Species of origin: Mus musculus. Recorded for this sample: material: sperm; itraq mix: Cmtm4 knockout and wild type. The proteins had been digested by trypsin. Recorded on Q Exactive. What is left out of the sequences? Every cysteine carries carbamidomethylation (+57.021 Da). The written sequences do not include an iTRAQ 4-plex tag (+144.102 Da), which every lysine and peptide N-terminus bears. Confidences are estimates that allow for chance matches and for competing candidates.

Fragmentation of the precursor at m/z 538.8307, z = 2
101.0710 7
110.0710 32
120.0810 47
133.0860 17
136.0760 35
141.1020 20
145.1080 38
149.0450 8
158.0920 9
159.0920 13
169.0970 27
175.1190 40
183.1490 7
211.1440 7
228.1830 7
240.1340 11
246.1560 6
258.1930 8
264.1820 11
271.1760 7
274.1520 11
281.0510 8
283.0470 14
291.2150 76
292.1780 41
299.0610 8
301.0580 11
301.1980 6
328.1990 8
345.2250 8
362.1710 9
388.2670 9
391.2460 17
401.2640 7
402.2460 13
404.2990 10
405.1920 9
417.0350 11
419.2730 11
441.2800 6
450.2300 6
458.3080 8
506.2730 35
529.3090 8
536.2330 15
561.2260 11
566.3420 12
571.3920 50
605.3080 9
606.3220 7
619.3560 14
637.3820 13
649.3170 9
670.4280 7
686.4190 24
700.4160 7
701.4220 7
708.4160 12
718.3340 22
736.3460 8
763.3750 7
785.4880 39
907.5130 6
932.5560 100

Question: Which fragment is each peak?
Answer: {"y1+": 175.12, "y3+": 345.23, "y4+": 458.31, "y5+": 571.39, "y6+": 686.42, "y7+": 785.49, "b1+": 292.18, "b2+": 391.25, "b3+": 506.27, "b4+": 619.36, "y1-NH3+": 158.09, "y2-NH3+": 271.18, "y3-NH3+": 328.20, "y4-NH3+": 441.28, "a1+": 264.18, "F immonium": 120.08, "intact tag": 145.11}

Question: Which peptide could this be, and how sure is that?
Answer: FVDILGLR
P(correct): 99%

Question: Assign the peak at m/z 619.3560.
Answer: Peak m/z 619.3560 -> b4+: the first 4 residues (FVDI), charge 1+.

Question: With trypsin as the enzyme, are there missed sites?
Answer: No missed cleavages.